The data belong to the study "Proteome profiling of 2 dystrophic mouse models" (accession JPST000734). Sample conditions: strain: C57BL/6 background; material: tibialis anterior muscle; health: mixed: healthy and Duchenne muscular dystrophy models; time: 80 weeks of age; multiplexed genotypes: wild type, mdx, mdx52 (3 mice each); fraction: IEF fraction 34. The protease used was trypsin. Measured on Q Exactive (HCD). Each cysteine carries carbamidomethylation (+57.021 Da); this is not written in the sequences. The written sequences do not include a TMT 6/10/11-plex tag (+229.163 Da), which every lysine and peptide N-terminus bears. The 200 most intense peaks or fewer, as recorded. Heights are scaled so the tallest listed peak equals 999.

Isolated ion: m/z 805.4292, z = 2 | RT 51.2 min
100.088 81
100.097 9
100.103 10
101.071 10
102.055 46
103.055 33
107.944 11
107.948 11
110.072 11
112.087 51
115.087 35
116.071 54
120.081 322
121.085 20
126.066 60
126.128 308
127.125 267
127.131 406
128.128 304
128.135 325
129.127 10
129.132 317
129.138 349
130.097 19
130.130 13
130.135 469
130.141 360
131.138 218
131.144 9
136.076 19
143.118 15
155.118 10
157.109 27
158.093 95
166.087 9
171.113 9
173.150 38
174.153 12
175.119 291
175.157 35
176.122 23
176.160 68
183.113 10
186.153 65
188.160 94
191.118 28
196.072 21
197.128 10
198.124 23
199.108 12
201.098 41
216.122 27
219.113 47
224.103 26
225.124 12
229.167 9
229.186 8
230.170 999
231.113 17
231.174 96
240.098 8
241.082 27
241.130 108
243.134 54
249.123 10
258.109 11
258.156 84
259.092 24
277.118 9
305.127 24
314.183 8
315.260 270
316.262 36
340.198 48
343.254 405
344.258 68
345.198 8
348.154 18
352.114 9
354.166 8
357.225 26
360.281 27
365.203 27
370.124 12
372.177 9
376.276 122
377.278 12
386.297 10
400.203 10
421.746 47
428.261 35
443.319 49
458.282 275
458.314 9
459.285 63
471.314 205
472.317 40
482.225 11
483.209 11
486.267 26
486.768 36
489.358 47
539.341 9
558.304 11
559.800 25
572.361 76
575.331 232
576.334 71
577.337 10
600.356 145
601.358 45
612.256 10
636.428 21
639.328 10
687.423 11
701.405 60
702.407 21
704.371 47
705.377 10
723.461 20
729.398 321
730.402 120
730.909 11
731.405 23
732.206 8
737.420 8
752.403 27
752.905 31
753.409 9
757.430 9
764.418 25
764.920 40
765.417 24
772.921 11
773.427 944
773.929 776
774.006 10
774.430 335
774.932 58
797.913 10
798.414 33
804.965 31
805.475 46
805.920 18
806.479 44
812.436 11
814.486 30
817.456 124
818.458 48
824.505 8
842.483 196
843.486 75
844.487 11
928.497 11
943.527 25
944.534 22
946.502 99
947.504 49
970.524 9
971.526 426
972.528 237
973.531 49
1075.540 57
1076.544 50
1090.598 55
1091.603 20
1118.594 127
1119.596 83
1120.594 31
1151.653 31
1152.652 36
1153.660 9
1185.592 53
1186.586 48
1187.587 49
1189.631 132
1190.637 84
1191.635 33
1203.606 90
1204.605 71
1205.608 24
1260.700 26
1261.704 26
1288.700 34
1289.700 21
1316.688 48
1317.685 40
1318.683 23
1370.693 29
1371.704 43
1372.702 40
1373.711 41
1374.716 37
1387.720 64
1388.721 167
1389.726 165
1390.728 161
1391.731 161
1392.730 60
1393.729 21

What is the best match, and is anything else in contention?
LQEELEFAVM(+15.99)R
Match confidence: very high, 99%

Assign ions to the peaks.
101.07: imm Q, 102.06: imm E, 112.09: imm R-NH3, 120.08: imm F, 121.09: imm F isotope, 126.13: reporter ion, 127.13: reporter ion, 127.13: reporter ion, 128.13: reporter ion, 128.14: reporter ion, 129.13: reporter ion, 129.13: reporter ion, 129.14: reporter ion, 130.13: reporter ion, 130.14: reporter ion, 130.14: reporter ion, 131.14: reporter ion, 131.14: reporter ion, 157.11: y1-H2O, 158.09: y1-NH3, 175.12: y1, 176.12: y1 isotope, 230.17: whole tag, 231.17: whole tag isotope, 258.16: y2-CH4SO, 305.13: y2-NH3, 315.26: a1, 316.26: a1 isotope, 343.25: b1, 344.26: b1 isotope, 348.15: internal EFA, 354.17: internal EEL-H2O, 357.23: y3-CH4SO, 372.18: internal EEL, 428.26: y4-CH4SO, 443.32: a2, 471.31: b2, 472.32: b2 isotope, 572.36: a3, 575.33: y5-CH4SO, 576.33: y5-CH4SO isotope, 577.34: y5-CH4SO 2nd isotope, 600.36: b3, 601.36: b3 isotope, 639.33: y5, 701.41: a4, 702.41: a4 isotope, 704.37: y6-CH4SO, 705.38: y6-CH4SO isotope, 729.40: b4, 730.40: b4 isotope, 731.41: b4 2nd isotope, 773.43: precursor-CH4SO++, 773.93: precursor-CH4SO++ isotope, 774.43: precursor-CH4SO++ 2nd isotope, 774.93: precursor-CH4SO++ 3rd isotope, 814.49: a5, 817.46: y7-CH4SO, 818.46: y7-CH4SO isotope, 842.48: b5, 843.49: b5 isotope, 844.49: b5 2nd isotope, 943.53: a6, 944.53: a6 isotope, 946.50: y8-CH4SO, 947.50: y8-CH4SO isotope, 971.53: b6, 972.53: b6 isotope, 973.53: b6 2nd isotope, 1075.54: y9-CH4SO, 1076.54: y9-CH4SO isotope, 1090.60: a7, 1091.60: a7 isotope, 1118.59: b7, 1119.60: b7 isotope, 1120.59: b7 2nd isotope, 1189.63: b8, 1190.64: b8 isotope, 1191.64: b8 2nd isotope, 1203.61: y10-CH4SO, 1204.61: y10-CH4SO isotope, 1205.61: y10-CH4SO 2nd isotope, 1260.70: a9, 1261.70: a9 isotope, 1288.70: b9, 1289.70: b9 isotope

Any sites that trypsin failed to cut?
None were missed.

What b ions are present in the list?
b1, b2, b3, b4, b5, b6, b7, b8 and b9.

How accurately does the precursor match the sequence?
The error is +3.4 ppm relative to the theoretical m/z of 805.4265.